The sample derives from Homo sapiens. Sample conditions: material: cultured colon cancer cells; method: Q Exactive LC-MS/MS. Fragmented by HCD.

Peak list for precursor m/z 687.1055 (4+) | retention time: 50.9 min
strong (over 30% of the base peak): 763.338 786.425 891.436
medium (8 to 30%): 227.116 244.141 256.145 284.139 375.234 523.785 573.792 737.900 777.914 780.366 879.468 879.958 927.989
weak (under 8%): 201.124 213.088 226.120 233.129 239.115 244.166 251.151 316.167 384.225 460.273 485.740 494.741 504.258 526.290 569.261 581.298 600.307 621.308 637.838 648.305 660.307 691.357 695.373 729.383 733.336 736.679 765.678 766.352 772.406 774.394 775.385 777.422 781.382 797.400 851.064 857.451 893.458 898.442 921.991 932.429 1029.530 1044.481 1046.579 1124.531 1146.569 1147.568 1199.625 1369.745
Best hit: SRPYGSDKPWPSLLDKEREESLR (0.99)
Explained intensity: 69%; Bonds covered: 12 of 22; Protein: NF-kappa-B-activating protein (NKAP, Q8N5F7); Organism: Homo sapiens; Measured neutral mass: 2744.393 Da; Order taken from the database: S1-R2, P3-Y4, G5-S6, S12-L13, K16-E20, S21-R23
Peak identities:
ion	m/z
y(3)	375.234
y(8)^2+	523.785
y(9)^2+	581.298
y(10)^2+	637.838
y(12)^2+	737.900
y(13)^2+	786.425
y(14)^2+	879.468
y(15)^2+	927.989
b(2)	244.141
b(4)	504.258
b(6)	648.305
b(7)	763.338
b(8)	891.436
b(9)^2+	494.741
y(6)-17	772.406
y(8)-17	1029.530
y(11)-18	1369.745
y(12)-17^2+	729.383
y(13)-18^2+	777.422
y(13)-17^2+	777.914
b(2)-17	227.116
b(9)-18^2+	485.740
int SL	201.124
int PW-28	256.145
int PW	284.139
int PSLLD	526.290